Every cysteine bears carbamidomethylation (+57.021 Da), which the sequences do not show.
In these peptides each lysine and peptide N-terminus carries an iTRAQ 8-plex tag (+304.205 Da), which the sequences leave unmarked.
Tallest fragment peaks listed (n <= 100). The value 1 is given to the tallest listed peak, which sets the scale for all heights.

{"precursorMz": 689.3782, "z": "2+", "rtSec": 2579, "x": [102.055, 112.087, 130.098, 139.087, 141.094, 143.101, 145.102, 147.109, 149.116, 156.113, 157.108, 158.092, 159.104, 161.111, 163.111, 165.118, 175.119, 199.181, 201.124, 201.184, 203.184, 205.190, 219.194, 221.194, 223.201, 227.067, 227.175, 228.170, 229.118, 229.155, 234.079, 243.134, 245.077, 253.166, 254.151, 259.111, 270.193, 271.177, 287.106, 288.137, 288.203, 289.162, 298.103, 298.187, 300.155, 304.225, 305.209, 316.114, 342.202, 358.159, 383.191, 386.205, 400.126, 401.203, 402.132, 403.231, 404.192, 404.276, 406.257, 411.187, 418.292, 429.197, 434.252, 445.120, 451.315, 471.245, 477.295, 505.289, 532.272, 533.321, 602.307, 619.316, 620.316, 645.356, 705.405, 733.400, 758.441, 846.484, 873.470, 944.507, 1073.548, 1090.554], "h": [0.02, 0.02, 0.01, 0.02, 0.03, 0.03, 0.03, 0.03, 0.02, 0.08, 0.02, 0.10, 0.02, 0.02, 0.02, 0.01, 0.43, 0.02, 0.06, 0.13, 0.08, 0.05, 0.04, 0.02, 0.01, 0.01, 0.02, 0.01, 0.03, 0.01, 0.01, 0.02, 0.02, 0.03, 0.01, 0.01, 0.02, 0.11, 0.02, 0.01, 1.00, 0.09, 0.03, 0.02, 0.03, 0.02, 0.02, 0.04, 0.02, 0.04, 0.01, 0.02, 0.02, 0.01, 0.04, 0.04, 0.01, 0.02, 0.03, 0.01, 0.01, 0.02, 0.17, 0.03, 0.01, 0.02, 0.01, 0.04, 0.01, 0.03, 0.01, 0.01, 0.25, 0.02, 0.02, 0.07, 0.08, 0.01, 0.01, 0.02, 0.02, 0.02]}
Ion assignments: 288.203 y2+, 175.119 y1+, 620.316 b3+, 434.252 b1+, 271.177 y2-NH3+, 158.092 y1-NH3+, 758.441 y6+, 733.400 b4+, 201.124 int DL-CO, 505.289 b2+, 358.159 int LED, 403.231 y3+, 229.118 int DL, 300.155 int ADL, 406.257 a1+, 199.181 int LL-CO, 471.245 int DLLE, 227.175 int LL, 112.087 imm R-NH3, 305.209 intact tag, 245.077 int ED, 243.134 int LE, 157.108 y1-H2O+, 944.507 y8+, 102.055 imm E, 270.193 y2-H2O+, 645.356 y5+, 386.205 y3-NH3+, 705.405 a4+, 1090.554 b7+, 342.202 int DLL, 846.484 b5+, 602.307 b3-H2O+, 873.470 y7+, 227.067 int ED-H2O, 532.272 y4+, 477.295 a2+
Best match: EADLLEDIR [secure, 99%]
Modified residues: only the fixed ones
Formula: C52[13C]7H100N15[15N]O21
Precursor mass error: -2.6 ppm
Matched intensity: 70%
Bond coverage: 8 of 8
Source protein: F-BAR and double SH3 domains protein 1 (Fchsd1, A6J3E2)
Measured neutral mass: 1376.742 Da
Order taken from the database: none

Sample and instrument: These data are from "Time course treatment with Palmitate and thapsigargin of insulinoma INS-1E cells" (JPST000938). The sample derives from Rattus rattus. Sample details: material: INS-1E insulinoma cells; strain: INS-1E. Proteins were subjected to digestion with trypsin. The spectra come from LTQ Orbitrap Velos, and fragmentation was by HCD.